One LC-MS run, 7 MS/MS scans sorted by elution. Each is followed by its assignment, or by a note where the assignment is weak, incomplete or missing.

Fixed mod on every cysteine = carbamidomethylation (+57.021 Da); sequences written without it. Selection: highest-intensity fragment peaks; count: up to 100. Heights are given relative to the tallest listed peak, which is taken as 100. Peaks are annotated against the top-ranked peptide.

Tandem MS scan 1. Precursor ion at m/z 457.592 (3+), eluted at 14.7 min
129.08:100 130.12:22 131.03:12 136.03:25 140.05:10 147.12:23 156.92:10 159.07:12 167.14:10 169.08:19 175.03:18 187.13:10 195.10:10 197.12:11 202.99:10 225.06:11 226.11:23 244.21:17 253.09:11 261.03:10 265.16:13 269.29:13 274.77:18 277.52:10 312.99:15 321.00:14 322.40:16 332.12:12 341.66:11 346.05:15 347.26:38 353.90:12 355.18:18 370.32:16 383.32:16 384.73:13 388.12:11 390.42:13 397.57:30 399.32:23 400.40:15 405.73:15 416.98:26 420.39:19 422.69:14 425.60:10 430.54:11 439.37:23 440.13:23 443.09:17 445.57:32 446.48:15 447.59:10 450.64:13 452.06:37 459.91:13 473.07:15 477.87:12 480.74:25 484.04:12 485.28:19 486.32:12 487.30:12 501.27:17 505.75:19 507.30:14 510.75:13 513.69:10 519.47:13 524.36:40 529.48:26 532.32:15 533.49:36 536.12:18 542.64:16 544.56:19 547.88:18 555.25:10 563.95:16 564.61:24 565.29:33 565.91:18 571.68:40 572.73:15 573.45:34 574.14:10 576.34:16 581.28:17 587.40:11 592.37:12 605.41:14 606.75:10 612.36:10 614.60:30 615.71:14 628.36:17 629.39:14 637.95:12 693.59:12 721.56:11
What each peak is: none
Candidate peptides: no reliable match
Observed mass: 1369.754 Da

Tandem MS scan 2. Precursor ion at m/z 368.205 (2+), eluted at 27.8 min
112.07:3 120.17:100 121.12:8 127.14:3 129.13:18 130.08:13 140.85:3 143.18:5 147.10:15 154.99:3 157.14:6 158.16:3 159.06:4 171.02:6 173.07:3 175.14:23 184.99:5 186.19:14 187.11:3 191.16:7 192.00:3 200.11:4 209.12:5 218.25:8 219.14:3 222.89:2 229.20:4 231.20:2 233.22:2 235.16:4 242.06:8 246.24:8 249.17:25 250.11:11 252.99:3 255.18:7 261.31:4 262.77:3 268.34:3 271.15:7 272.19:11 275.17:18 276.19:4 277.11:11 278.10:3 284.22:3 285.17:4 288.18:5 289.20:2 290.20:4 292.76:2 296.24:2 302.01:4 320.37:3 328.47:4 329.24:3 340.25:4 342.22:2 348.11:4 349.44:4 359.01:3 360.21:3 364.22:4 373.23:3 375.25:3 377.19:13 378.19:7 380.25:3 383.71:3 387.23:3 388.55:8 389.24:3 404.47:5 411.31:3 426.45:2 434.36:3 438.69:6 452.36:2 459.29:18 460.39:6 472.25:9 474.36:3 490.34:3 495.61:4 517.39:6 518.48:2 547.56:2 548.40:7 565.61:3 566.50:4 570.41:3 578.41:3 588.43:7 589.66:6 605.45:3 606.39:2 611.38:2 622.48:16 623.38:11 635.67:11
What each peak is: 129.13 -> y1-H2O | 147.10 -> y1 | 249.17 -> a2 | 275.17 -> y3 | 277.11 -> b2 | 348.11 -> b3 | 459.29 -> y5 | 460.39 -> y5 13C
Candidate peptides: {"FEALGAK": "85%"}
Theoretical neutral mass: 734.3963 Da
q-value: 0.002
Observed mass: 734.395 Da

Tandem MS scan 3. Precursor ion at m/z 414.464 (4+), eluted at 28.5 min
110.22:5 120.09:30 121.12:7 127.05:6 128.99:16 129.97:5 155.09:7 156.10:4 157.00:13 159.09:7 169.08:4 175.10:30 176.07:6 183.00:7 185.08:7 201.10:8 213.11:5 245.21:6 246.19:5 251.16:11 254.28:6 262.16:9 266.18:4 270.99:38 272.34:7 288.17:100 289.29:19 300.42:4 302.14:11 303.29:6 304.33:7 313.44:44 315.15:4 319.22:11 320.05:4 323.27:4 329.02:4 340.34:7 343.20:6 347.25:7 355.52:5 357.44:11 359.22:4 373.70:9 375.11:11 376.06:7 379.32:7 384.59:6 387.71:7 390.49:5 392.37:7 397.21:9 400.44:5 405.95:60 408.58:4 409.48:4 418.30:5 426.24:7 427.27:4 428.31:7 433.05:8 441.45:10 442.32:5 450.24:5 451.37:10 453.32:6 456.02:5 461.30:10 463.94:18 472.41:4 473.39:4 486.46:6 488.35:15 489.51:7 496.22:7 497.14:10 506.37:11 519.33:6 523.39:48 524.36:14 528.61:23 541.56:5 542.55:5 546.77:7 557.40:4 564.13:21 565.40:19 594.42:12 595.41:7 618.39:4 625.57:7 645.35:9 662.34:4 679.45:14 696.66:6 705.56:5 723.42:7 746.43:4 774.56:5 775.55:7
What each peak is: none
Candidate peptides: unassigned
Observed mass: 1653.827 Da

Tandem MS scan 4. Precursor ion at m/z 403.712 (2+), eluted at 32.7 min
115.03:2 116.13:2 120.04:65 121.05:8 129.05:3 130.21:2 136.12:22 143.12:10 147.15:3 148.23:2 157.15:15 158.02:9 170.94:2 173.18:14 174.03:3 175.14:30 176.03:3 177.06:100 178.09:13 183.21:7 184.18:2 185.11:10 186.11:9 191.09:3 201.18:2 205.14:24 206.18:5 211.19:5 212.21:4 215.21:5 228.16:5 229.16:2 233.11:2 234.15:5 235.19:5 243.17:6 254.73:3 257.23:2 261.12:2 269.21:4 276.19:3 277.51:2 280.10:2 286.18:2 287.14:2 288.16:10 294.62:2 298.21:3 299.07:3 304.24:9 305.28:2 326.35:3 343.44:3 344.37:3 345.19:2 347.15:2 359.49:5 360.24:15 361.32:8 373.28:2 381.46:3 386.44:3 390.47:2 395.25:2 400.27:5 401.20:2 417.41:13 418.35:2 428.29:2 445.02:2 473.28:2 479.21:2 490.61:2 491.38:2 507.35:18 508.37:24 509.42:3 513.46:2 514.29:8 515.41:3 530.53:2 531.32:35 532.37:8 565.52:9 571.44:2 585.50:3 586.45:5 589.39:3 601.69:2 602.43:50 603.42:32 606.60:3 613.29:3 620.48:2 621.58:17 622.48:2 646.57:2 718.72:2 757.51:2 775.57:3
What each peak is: 120.04 -> imm F | 157.15 -> y1-H2O | 175.14 -> y1 | 177.06 -> a2 | 205.14 -> b2 | 276.19 -> b3 | 286.18 -> y2-H2O | 287.14 -> y2-NH3 | 304.24 -> y2 | 373.28 -> b4-NH3 | 400.27 -> y3-NH3 | 401.20 -> y3-NH3 13C | 417.41 -> y3 | 418.35 -> y3 13C | 514.29 -> y4-NH3 | 515.41 -> y4-NH3 13C | 531.32 -> y4 | 532.37 -> y4 13C | 602.43 -> y5
Candidate peptides: {"GFANLER": "75%"}
Observed mass: 805.409 Da

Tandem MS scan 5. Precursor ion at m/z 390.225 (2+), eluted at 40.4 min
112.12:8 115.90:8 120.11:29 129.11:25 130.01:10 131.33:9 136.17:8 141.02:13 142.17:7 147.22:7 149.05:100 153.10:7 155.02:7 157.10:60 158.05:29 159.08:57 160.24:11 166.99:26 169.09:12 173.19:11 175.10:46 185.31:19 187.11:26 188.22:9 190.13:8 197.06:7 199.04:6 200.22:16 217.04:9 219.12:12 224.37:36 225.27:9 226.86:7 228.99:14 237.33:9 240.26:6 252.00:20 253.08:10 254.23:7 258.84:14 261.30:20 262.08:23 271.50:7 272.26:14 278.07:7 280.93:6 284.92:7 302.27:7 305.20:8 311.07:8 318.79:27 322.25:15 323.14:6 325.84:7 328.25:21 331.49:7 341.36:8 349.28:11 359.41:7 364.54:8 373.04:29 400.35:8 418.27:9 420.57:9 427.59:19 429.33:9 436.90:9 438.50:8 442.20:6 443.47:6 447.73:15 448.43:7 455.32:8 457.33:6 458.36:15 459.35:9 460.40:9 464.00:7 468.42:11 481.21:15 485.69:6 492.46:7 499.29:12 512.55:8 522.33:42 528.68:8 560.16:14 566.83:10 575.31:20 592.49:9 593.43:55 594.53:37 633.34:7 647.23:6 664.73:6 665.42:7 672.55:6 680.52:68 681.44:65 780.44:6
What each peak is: 120.11 -> imm F | 157.10 -> y1-H2O | 159.08 -> a2 | 169.09 -> b2-H2O | 175.10 -> y1 | 187.11 -> b2 | 305.20 -> y2-NH3 | 322.25 -> y2 | 418.27 -> y3-NH3 | 458.36 -> b5 | 522.33 -> y4 | 575.31 -> y5-H2O | 593.43 -> y5 | 680.52 -> y6
Candidate peptides: {"VSASLFR": "75%"}
Observed mass: 778.435 Da

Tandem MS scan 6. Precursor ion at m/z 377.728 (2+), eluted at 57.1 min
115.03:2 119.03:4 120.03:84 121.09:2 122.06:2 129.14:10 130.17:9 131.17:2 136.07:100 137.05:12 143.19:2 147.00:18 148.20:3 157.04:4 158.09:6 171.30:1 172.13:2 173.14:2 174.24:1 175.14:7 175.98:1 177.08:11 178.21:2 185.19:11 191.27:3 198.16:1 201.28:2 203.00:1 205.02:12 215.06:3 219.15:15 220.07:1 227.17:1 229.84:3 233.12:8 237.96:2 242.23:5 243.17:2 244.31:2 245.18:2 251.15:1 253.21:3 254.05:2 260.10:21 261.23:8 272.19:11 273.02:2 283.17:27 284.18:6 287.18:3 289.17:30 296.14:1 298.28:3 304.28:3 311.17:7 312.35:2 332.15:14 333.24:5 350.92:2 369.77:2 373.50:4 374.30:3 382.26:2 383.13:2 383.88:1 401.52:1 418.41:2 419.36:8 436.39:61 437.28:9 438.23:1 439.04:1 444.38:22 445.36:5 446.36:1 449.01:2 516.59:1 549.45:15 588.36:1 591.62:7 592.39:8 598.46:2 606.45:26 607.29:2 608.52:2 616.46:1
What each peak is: none
Candidate peptides: not identified
Observed mass: 753.441 Da

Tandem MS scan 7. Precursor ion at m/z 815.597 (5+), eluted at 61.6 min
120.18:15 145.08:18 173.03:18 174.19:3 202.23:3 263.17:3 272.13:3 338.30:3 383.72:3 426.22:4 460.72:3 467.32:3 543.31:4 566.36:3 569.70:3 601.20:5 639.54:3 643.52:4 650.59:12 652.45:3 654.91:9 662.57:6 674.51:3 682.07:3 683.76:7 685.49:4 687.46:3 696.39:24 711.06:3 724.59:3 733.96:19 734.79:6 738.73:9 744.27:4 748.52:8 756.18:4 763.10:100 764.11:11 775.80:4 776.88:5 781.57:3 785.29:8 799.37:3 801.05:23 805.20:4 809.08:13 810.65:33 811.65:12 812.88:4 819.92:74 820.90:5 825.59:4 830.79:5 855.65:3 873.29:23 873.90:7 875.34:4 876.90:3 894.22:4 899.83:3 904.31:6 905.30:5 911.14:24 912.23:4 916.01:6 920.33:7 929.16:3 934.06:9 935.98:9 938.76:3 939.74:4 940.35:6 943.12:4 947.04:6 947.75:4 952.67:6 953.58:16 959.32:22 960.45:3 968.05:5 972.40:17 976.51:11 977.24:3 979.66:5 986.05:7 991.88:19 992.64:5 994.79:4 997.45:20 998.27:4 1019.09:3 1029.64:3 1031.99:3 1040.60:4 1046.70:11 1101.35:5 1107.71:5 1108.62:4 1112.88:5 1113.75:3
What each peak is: 120.18 -> imm F | 173.03 -> b2 | 639.54 -> b6 | 696.39 -> y19³⁺ or y7-NH3 | 733.96 -> y20³⁺ | 738.73 -> b7 | 763.10 -> y21³⁺ | 809.08 -> y15²⁺ | 810.65 -> y8 | 811.65 -> y8 13C | 819.92 -> y23³⁺ | 825.59 -> b8 | 911.14 -> y25³⁺ | 947.75 -> y9 | 997.45 -> y28³⁺
Candidate peptides: {"TAVETHVSLFDGSNCGLSLTDRPAFSVQHHPEASPGPR": "85%"}
Theoretical neutral mass: 4072.9450 Da
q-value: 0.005
Observed mass: 4072.949 Da

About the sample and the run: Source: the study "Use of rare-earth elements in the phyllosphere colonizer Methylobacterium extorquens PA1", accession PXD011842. Source species: Methylorubrum extorquens PA1. Experimental condition: strain: PA1; material: bacterial cells. The sample was digested using trypsin. Which instrument and fragmentation? Orbitrap Fusion and HCD. The fragment scans are low resolution (about ±0.5 m/z).